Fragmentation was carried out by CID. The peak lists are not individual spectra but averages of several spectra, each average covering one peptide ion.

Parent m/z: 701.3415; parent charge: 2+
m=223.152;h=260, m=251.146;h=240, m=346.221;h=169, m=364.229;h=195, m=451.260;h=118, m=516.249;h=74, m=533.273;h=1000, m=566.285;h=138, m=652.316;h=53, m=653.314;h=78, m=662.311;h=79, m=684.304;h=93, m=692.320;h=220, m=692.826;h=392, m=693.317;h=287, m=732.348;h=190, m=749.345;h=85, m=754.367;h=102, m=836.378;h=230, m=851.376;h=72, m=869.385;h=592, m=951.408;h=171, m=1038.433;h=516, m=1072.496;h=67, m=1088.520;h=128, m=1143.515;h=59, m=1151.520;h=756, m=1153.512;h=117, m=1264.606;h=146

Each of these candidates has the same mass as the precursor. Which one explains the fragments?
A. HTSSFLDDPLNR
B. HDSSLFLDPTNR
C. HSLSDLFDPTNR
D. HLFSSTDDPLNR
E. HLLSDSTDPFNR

Answer: E

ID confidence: 99%
Matched peaks: 223.152: a2 | 251.146: b2 | 346.221: b3-H2O | 364.229: b3 | 451.260: b4 | 516.249: y4-NH3 | 533.273: y4 | 566.285: b5 | 653.314: b6 | 692.320: parent-H2O++ | 692.826: parent-NH3++ | 693.317: parent-NH3++ isotope | 749.345: y6 | 754.367: b7 | 836.378: y7 | 851.376: b8-H2O | 869.385: b8 | 951.408: y8 | 1038.433: y9 | 1151.520: y10 | 1264.606: y11